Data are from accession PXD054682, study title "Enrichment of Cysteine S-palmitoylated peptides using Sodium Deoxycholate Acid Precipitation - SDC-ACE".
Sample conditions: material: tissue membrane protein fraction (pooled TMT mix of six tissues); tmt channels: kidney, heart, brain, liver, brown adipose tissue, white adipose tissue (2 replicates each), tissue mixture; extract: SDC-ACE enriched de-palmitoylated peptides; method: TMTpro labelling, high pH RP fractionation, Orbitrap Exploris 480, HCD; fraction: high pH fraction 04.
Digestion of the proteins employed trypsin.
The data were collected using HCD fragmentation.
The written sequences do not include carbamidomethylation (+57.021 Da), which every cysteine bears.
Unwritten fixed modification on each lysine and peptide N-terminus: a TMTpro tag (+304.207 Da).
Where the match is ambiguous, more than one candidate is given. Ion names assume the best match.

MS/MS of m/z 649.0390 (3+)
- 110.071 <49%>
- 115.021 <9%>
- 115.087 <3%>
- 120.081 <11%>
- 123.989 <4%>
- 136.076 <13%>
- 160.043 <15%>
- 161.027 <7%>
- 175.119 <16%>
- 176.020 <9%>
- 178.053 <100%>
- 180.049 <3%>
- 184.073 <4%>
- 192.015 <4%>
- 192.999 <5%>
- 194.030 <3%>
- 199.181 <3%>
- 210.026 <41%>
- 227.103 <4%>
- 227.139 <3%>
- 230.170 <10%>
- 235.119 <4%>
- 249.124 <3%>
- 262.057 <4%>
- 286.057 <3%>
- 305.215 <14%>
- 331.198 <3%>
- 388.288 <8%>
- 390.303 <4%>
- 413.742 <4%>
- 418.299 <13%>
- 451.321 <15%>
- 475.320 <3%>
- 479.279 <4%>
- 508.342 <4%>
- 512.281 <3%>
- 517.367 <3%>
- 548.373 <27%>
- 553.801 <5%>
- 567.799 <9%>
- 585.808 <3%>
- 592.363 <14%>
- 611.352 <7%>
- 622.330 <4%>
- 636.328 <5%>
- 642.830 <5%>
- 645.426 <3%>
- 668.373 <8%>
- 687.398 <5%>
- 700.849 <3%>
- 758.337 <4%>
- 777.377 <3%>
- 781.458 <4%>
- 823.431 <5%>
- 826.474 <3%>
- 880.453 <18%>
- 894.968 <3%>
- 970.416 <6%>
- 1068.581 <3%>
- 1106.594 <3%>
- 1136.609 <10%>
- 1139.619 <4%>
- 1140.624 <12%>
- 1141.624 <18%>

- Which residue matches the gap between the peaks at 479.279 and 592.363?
  The step is 113.084; leucine or isoleucine (L/I) has residue mass 113.084 and matches it.

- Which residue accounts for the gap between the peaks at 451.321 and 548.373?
  The spacing comes out at 97.052. That corresponds to proline (P), residue mass 97.053.

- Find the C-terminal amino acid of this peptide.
  Lysine [K].

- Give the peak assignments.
  y1 = 451.321; y2 = 548.373; b2 = 479.279; b3 = 592.363; b5 = 826.474; b5^2 = 413.742; b8^2 = 585.808; b9^2 = 642.830; y9-18^2 = 668.373; b7-18^2 = 512.281; immonium H = 110.071; tag ion = 305.215

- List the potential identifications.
  SSLPHSQENLPK, 0.99

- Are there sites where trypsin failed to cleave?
  None present.

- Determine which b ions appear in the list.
  b2, b3, b5, b8 and b9.

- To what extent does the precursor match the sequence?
  That is an error of +1.3 ppm, since the calculated m/z is 649.0381.